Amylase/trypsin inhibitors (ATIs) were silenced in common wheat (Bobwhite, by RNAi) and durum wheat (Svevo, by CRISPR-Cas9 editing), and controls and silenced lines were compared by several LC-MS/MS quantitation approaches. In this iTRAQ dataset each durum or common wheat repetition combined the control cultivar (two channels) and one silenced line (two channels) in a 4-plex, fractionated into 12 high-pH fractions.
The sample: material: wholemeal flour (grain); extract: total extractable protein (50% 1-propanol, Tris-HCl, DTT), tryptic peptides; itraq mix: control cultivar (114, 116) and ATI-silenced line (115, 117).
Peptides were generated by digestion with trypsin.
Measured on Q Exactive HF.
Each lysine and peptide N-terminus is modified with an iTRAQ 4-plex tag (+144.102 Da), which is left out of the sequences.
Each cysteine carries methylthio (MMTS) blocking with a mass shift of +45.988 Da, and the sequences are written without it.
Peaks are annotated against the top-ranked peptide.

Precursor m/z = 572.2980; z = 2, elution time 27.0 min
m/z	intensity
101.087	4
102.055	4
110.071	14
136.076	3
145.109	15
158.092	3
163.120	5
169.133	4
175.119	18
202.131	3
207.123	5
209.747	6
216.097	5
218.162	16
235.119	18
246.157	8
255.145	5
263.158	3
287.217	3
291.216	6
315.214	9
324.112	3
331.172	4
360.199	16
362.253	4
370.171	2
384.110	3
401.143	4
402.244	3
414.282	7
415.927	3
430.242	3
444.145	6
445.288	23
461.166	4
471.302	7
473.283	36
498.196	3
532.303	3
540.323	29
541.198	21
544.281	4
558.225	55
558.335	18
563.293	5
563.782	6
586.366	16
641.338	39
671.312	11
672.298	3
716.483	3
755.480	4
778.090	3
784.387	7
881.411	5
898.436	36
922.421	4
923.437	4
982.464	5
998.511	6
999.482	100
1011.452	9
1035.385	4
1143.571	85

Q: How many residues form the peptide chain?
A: 8 residues long.

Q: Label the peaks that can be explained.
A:
| m/z | ion |
|---|---|
| 175.12 | y1 |
| 324.11 | y2 |
| 558.23 | y4 |
| 671.31 | y5 |
| 784.39 | y6 |
| 898.44 | y7 |
| 246.16 | b1 |
| 360.20 | b2 |
| 473.28 | b3 |
| 586.37 | b4 |
| 158.09 | y1-NH3 |
| 444.15 | y3-NH3 |
| 541.20 | y4-NH3 |
| 881.41 | y7-NH3 |
| 218.16 | a1 |
| 445.29 | a3 |
| 563.29 | precursor-H2O(2+) |
| 563.78 | precursor-NH3(2+) |
| 207.12 | internal PH-CO |
| 235.12 | internal PH |
| 110.07 | immonium H |
| 145.11 | whole tag |

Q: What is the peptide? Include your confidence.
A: TNLLPHCR
ID confidence: confident, 99%

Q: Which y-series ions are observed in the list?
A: y1, y2, y4, y5, y6 and y7.